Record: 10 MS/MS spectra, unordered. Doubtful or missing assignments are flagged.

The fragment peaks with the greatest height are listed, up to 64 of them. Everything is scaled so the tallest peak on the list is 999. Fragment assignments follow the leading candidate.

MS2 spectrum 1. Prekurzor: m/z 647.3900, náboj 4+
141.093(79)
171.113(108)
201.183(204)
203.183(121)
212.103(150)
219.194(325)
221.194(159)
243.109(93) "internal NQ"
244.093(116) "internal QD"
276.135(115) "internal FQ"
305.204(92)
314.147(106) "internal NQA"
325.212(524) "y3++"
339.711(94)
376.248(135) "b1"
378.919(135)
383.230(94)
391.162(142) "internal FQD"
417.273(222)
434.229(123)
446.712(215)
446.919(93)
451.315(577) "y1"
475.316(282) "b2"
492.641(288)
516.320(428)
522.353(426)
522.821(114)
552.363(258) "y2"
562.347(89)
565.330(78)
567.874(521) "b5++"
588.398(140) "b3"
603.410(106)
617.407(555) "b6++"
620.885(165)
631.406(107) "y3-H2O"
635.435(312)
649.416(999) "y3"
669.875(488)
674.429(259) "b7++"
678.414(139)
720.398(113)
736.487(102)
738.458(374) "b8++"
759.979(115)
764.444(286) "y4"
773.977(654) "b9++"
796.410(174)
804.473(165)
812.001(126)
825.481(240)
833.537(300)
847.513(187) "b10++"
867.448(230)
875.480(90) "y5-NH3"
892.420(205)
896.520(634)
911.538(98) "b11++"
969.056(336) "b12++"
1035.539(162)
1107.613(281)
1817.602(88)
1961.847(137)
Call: (itraq8)-AVINK(itraq8)VNQAFQDPTK(itraq8) at M+1 (0.99)
Chemical formula: C95[13C]21H193N30[15N]3O32; Cleavages seen: 13 of 14

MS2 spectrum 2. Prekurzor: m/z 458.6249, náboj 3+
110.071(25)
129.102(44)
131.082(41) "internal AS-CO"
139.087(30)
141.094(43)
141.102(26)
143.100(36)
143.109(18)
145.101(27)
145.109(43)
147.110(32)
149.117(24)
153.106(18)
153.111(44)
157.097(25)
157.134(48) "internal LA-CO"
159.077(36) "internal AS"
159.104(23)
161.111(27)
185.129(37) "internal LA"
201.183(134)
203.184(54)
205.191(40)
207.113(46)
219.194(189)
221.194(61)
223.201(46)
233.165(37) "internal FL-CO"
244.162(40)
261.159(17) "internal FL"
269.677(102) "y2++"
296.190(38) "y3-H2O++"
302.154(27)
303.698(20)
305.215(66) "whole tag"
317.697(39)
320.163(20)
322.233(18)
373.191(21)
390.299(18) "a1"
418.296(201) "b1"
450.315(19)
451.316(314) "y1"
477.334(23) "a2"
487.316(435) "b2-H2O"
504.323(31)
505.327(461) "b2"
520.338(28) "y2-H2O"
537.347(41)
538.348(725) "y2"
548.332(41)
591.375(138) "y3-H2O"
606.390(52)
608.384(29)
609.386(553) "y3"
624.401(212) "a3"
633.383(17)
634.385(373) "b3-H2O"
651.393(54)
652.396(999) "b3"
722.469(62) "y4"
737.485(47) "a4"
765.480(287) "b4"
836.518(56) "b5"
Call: (itraq8)-LSFLASK(itraq8) (0.99)
Chemical formula: C50[13C]14H108N14[15N]2O16; Cleavages seen: 6 of 6

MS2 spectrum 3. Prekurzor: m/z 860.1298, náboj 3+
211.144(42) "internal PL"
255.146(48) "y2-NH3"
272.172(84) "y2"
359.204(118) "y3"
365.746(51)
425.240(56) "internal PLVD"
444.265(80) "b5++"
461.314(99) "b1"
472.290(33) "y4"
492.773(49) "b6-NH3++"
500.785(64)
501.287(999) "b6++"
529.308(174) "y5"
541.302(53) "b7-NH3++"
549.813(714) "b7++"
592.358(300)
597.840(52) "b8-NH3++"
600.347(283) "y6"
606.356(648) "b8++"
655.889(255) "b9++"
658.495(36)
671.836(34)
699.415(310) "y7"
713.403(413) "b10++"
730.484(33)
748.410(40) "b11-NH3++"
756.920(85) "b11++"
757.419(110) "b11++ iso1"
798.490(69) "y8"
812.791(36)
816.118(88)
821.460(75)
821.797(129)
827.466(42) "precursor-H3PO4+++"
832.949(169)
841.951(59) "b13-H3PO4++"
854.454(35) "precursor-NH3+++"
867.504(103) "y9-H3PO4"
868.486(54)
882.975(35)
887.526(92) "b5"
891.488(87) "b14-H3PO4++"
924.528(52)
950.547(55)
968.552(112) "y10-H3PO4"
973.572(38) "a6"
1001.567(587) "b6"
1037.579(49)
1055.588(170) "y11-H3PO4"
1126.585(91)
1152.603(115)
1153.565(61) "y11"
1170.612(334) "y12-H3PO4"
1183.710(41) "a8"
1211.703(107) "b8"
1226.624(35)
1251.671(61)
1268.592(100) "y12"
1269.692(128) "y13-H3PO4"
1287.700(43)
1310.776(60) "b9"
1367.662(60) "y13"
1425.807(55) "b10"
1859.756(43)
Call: (itraq8)-RPSIENPLVDSTS(ph)VVAGLSPR (0.85); or (itraq8)-RPSIENPLVDST(ph)SVVAGLSPR (0.10)
The peaks do not settle the modification site.
Chemical formula: C101[13C]7H185N31[15N]O38P; Cleavages seen: 15 of 20

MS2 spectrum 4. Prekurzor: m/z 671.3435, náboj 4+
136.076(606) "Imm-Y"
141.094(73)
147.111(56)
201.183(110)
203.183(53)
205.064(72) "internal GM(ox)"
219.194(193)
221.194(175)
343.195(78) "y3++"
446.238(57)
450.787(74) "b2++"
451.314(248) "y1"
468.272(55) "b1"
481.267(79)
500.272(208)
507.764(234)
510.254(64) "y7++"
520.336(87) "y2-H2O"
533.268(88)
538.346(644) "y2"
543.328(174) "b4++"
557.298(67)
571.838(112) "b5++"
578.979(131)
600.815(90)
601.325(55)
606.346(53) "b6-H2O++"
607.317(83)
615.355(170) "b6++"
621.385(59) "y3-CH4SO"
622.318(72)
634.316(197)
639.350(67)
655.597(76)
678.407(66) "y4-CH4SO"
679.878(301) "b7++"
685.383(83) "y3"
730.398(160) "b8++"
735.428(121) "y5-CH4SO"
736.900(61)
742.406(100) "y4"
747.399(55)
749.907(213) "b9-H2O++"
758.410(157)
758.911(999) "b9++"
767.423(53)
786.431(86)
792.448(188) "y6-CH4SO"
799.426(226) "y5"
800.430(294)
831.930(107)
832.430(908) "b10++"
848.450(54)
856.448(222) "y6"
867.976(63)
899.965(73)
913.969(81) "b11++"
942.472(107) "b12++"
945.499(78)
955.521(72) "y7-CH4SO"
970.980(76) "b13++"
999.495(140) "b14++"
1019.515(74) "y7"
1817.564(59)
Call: (itraq8)-YK(itraq8)NAGSETGM(ox)YGGGM(ox)SK(itraq8) (0.99)
Chemical formula: C93[13C]21H184N29[15N]3O37S2; Cleavages seen: 15 of 16

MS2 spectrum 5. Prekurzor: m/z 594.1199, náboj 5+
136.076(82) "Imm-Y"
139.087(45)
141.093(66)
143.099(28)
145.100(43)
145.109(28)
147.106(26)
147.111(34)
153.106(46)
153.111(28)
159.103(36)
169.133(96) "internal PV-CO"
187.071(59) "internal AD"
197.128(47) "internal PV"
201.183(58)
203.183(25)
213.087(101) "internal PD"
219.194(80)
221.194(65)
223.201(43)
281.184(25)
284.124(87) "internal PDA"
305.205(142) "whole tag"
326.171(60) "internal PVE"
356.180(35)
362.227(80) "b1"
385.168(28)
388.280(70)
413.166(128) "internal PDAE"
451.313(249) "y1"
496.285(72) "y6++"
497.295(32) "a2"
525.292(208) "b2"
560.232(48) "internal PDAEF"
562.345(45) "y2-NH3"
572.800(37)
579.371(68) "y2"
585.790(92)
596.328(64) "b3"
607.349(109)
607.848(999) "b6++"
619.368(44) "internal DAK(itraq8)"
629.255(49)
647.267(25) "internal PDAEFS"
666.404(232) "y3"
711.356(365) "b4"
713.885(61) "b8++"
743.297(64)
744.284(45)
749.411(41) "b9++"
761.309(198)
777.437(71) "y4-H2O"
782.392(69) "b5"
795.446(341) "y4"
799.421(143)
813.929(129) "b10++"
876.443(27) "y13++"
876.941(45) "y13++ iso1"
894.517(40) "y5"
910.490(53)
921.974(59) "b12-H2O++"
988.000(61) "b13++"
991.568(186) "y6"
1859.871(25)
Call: (itraq8)-GYADAK(itraq8)PDAEFSNPVESQK(itraq8) at M+1 (0.98)
Chemical formula: C110[13C]21H205N32[15N]3O42; Cleavages seen: 15 of 18

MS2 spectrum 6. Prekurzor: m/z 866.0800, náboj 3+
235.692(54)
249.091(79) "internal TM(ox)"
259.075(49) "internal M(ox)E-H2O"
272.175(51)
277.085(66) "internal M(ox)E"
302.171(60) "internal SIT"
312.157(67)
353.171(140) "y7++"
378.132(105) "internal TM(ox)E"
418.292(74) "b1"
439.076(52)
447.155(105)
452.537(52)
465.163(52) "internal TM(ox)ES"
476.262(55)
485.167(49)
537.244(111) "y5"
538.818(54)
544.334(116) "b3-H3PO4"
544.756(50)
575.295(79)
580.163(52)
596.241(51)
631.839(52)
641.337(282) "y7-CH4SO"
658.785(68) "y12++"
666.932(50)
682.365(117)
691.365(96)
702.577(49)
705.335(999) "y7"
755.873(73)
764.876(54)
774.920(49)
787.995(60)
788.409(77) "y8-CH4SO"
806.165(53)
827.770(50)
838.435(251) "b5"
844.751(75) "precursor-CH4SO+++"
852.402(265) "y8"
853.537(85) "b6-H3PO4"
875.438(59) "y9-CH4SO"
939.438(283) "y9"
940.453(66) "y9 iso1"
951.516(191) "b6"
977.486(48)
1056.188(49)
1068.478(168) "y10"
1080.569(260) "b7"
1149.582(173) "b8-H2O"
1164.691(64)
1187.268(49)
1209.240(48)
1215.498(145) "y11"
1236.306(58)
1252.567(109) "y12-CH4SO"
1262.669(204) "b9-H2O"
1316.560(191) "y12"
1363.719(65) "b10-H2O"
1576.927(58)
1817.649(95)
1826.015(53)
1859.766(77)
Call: (itraq8)-LGS(ph)PVLESITM(ox)ESFPAGM(ox)ASR (0.98)
Chemical formula: C101[13C]7H179N27[15N]O39PS2; Cleavages seen: 11 of 20

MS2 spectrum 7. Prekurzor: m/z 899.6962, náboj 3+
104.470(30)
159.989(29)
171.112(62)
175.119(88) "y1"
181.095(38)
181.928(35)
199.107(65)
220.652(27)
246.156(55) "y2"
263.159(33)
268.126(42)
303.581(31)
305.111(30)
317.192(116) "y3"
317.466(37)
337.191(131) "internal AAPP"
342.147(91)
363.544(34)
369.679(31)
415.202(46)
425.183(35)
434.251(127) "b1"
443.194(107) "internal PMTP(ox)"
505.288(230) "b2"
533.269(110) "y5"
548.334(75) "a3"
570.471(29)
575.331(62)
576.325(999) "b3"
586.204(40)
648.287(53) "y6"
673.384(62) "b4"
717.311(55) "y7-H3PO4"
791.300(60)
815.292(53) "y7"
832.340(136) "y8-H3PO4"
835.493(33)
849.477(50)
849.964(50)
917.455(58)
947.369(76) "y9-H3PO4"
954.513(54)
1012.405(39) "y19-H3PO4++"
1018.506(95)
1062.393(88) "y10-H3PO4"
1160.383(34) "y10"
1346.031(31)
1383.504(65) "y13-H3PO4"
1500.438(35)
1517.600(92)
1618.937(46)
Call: (itraq8)-Q(deam)AAPPMTP(ox)TSSM(ox)DDDS(ph)DSEAAR (0.90)
Chemical formula: C96[13C]7H166N28[15N]O49PS2; Cleavages seen: 11 of 21

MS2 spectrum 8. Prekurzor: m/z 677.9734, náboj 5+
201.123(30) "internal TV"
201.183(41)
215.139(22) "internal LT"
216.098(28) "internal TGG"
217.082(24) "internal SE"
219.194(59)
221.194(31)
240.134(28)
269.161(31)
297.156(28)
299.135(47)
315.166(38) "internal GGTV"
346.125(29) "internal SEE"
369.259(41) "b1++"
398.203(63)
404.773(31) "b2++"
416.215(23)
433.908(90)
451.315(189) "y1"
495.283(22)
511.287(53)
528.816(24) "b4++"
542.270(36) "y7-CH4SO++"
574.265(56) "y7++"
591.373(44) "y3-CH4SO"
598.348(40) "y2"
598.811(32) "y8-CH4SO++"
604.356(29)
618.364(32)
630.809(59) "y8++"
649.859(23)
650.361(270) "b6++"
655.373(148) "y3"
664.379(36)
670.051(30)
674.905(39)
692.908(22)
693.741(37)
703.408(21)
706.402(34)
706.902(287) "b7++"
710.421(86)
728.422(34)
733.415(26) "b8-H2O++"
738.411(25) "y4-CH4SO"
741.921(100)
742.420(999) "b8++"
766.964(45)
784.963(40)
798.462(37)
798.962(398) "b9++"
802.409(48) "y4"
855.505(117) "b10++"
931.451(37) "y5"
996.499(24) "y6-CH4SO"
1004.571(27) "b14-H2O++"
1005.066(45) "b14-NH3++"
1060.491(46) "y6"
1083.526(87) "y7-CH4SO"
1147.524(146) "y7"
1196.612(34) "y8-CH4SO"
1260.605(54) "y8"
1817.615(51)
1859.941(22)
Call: (itraq8)-K(itraq8)ATM(ox)QDLAILTGGTVISEEM(ox)GM(ox)K(itraq8) at M+1 (0.99)
Chemical formula: C123[13C]21H250N35[15N]3O47S3; Cleavages seen: 16 of 22

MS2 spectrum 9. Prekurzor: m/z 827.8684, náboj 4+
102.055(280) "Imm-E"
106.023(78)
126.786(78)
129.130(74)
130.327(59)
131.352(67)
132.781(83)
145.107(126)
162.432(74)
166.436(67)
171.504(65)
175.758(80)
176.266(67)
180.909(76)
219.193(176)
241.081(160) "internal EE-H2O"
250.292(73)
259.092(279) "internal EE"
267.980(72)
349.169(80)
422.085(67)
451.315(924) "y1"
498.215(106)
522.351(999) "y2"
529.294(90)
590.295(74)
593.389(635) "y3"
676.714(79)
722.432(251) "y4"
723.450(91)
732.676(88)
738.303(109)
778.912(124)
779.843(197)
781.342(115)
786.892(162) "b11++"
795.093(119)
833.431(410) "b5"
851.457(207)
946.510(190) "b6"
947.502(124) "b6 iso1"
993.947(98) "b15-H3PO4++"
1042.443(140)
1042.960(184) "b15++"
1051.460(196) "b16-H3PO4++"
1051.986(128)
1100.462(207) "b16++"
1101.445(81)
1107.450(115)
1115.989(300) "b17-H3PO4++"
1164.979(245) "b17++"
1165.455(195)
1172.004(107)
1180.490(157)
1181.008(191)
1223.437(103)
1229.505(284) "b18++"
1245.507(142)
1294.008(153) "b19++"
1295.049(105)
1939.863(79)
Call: (itraq8)-LNDEGIPDREETS(ph)EDDEEEEAAK(itraq8) (0.65); or (itraq8)-LNDEGIPDREET(ph)SEDDEEEEAAK(itraq8) (0.35)
The peaks do not settle the modification site.

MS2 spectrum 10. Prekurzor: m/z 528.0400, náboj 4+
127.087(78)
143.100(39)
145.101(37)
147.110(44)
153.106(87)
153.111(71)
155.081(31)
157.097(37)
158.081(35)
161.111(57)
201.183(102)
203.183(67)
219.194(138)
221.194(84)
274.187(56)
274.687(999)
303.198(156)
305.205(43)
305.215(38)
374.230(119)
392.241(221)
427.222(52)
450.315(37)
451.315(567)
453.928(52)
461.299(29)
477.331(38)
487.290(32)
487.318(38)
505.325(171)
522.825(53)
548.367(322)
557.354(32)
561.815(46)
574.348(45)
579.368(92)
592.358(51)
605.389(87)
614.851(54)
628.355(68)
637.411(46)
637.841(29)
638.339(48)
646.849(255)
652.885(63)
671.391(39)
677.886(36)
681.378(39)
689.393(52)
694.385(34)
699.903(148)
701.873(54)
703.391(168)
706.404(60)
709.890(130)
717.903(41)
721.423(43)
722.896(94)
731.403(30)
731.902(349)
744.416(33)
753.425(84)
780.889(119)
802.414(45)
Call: unassigned

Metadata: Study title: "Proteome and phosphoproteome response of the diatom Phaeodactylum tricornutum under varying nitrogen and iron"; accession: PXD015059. The biological source of the sample is Phaeodactylum tricornutum. Measurements were performed with LTQ Orbitrap Velos as the instrument.